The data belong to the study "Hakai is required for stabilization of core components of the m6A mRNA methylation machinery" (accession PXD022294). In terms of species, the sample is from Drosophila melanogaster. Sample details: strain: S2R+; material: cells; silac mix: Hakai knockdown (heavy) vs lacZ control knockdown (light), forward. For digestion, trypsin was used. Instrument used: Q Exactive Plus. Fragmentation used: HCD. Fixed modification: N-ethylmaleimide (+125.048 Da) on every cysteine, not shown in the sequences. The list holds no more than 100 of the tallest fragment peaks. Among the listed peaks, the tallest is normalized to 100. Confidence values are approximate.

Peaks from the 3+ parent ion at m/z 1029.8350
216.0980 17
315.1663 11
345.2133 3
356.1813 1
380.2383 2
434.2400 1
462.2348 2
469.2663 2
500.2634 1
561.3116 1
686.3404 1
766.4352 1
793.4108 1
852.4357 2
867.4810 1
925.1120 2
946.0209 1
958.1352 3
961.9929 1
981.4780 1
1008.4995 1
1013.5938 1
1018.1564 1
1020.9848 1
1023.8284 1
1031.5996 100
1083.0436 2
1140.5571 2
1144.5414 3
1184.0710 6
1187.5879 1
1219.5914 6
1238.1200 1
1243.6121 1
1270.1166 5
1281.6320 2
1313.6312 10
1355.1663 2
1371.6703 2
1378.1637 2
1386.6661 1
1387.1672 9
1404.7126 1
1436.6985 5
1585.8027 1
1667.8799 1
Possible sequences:
* SQVFSTASDNQHTVTIQVYEGER[Label:13C(6)15N(4)]PM[Oxidation]TK[Label:13C(6)15N(2)] [0.99]
Formula: C118[13C]12H205N31[15N]6O47S; Backbone bonds with an ion: 16 of 26; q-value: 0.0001; Order not fixed by the main ion series: S1-Q2, N10-Q11, H12-V14, T15-I16, G21-R23, P24-K27
Annotation: 500.2634 [y4] | 852.4357 [y7 +GER[Label:13C(6)15N(4)]] | 981.4780 [y8 +E] | 1144.5414 [y9 +Y] | 1243.6121 [y10 +V] | 1371.6703 [y11 +Q] | 686.3404 [y11++] | 1585.8027 [y13 +TI] | 793.4108 [y13++] | 961.9929 [y16++ +HTV] | 1083.0436 [y18++ +NQ] | 1140.5571 [y19++ +D] | 1184.0710 [y20++ +S] | 1219.5914 [y21++ +A] | 1270.1166 [y22++ +T] | 1313.6312 [y23++ +S] | 1387.1672 [y24++ +F] | 925.1120 [y24+++] | 1436.6985 [y25++ +V] | 958.1352 [y25+++] | 216.0980 [b2 +SQ] | 315.1663 [b3 +V] | 462.2348 [b4 +F] | 1187.5879 [y21-CH4SO++] | 1238.1200 [y22-CH4SO++] | 1281.6320 [y23-CH4SO++] | 1355.1663 [y24-CH4SO++] | 1378.1637 [y24-H2O++] | 434.2400 [a4] | 1008.4995 [p-CH4SO+++] | 1023.8284 [p-H2O+++]